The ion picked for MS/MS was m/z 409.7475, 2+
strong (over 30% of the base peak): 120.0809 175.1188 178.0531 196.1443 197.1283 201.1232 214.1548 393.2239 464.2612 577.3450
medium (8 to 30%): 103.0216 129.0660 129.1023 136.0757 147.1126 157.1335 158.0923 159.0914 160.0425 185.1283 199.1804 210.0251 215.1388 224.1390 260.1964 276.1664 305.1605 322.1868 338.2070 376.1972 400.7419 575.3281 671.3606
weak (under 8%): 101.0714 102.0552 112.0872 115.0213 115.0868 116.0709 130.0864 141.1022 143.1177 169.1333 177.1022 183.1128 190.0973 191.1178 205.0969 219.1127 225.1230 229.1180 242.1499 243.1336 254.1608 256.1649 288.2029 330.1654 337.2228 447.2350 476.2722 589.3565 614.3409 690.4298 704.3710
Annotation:
  101.0714 a(1)
  112.0872 imm. R-NH3
  120.0809 imm. F
  157.1335 LA-CO internal
  158.0923 y(1)-NH3
  175.1188 y(1)
  185.1283 LA internal
  191.1178 AF-CO internal
  214.1548 a(2)
  219.1127 AF internal
  224.1390 b(2)-H2O
  225.1230 b(2)-NH3
  242.1499 b(2)
  256.1649 LAA internal
  305.1605 y(2)-NH3
  322.1868 y(2)
  337.2228 b(3)-H2O
  338.2070 b(3)-NH3
  376.1972 y(3)-NH3
  393.2239 y(3)
  400.7419 parent-H2O^2
  447.2350 y(4)-NH3
  464.2612 y(4)
  577.3450 y(5)
  690.4298 y(6)
Match: QILAAFR
Confidence in the match: 0.99
Other candidates: none close
Formula: C38H63N11O9 | Backbone bonds with an ion: 6 of 6 | Stretches of unproven order: none

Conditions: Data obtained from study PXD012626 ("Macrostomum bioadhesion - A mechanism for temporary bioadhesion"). The sample analysed here came from Macrostomum lignano. The protease used was trypsin. MS/MS on Q Exactive, fragmentation by HCD.